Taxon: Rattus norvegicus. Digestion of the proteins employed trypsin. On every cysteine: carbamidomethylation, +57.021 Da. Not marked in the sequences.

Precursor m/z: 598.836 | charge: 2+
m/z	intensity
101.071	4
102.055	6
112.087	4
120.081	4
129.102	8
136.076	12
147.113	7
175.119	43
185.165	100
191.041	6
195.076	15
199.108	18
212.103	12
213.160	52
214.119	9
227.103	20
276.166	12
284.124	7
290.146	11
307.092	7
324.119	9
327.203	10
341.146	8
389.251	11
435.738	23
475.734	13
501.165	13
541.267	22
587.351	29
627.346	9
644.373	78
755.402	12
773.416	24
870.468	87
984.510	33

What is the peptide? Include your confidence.
LVNPEGPTLTR
Match probability: 0.99

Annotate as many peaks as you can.
ion	m/z
E immonium	102.06
R-NH3 immonium	112.09
y(1)	175.12
a(2)	185.17
internal PT	199.11
internal NP	212.10
b(2)	213.16
internal VN	214.12
internal PE	227.10
y(2)	276.17
internal PEG	284.12
b(3)	327.20
internal NPE	341.15
y(3)	389.25
y(8)++	435.74
y(5)	587.35
y(6)-NH3	627.35
y(6)	644.37
y(7)-H2O	755.40
y(7)	773.42
y(8)	870.47
y(9)	984.51

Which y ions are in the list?
y1, y2, y3, y5, y6, y7, y8 and y9.